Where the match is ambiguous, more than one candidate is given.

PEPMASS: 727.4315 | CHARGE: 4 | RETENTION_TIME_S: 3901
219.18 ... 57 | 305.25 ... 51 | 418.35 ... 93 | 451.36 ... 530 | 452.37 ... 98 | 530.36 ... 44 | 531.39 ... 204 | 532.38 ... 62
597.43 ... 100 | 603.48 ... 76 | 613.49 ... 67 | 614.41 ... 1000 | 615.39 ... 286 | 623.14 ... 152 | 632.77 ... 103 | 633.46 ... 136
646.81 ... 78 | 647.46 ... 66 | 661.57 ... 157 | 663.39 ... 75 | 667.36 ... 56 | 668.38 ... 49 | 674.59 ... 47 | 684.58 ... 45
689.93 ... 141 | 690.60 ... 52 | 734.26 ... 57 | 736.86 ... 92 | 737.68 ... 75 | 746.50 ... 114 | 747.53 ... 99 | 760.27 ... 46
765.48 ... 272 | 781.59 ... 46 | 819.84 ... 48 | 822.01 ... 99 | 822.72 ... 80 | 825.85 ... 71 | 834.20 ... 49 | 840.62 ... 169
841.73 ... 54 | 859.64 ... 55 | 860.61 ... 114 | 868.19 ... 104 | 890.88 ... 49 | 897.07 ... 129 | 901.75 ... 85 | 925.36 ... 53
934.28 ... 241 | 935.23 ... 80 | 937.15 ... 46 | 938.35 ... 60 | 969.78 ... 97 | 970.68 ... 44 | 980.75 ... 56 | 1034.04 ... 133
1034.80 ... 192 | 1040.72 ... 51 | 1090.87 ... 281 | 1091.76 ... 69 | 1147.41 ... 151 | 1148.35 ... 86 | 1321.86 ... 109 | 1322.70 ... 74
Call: [+304.2054]-LISELW[+31.9898]DAGIK[+304.2054]AELLYK[+304.2054]
Assignment confidence: fairly high
Modified residues: an iTRAQ 8-plex tag on the N-terminus, dioxidation on W6, an iTRAQ 8-plex tag on K11 and an iTRAQ 8-plex tag on K17
Molecular formula: C114[13C]21H220N29[15N]3O37
Theoretical neutral mass: 2905.6933 Da
Precursor mass error: +1.2 ppm
Explained intensity: 56%
Measured neutral mass: 2905.697 Da
Residues whose order the peaks leave open: S3-L5, W6-A8, I10-K11, A12-E13
What each peak is: b1 = 418.35, y1 = 451.36, y1 iso1 = 452.37, b2 = 531.39, b2 iso1 = 532.38, y2-NH3 or b7^2+ = 597.43, y2 = 614.41, y2 iso1 = 615.39, b8^2+ = 632.77, b9^2+ = 661.57, y9^2+ = 822.01, y4 = 840.62, y4 iso1 = 841.73, b5 = 860.61, b11^2+ = 934.28, b12^2+ or y5 = 969.78, b13^2+ = 1034.04, y6 = 1040.72, b14^2+ = 1090.87, b15^2+ = 1147.41, b9 = 1321.86, b9 iso1 = 1322.70

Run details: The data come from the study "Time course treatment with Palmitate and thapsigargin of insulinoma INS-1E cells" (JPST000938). Species of origin: Rattus rattus. The protease used was trypsin. How were the spectra acquired? On LTQ Orbitrap Velos, using CID. Fragment masses are of low resolution, good to about 0.5 m/z.